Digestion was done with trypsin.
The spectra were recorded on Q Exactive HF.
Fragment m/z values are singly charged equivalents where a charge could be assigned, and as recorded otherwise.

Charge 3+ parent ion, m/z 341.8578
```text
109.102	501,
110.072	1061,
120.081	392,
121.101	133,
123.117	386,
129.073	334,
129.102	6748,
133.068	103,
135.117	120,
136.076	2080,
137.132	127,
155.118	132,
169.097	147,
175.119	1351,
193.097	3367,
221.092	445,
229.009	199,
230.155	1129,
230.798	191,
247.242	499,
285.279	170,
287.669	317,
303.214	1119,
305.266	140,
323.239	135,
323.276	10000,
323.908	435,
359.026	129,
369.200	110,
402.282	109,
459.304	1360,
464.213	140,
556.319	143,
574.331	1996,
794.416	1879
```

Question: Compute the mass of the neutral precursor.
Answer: Evaluating 3 × (m/z − 1.00728) gives 1022.552 Da.

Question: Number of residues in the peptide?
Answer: It has 9 residues.

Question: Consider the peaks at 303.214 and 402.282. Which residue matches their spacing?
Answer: The gap amounts to 99.068; the matching residue is valine (V) at residue mass 99.068.

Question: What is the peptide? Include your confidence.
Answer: TKGYDGVKR
Match confidence: secure

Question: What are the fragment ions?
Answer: 175.119 is y1 | 303.214 is y2 | 402.282 is y3 | 459.304 is y4 | 230.155 is y4++ | 574.331 is y5 | 287.669 is y5++ | 369.200 is y6++ | 794.416 is y7 | 556.319 is y5-H2O | 464.213 is int. KGYD | 136.076 is Y immonium

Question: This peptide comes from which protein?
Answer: Sentrin-specific protease 3 (Senp3, Q9EP97), residues 429 to 437.

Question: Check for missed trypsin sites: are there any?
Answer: The sequence shows 2: after K2 and K8.

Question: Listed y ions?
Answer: y1, y2, y3, y4, y5, y6 and y7.

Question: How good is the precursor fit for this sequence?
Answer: We calculate m/z 341.8576, so the error is +0.7 ppm.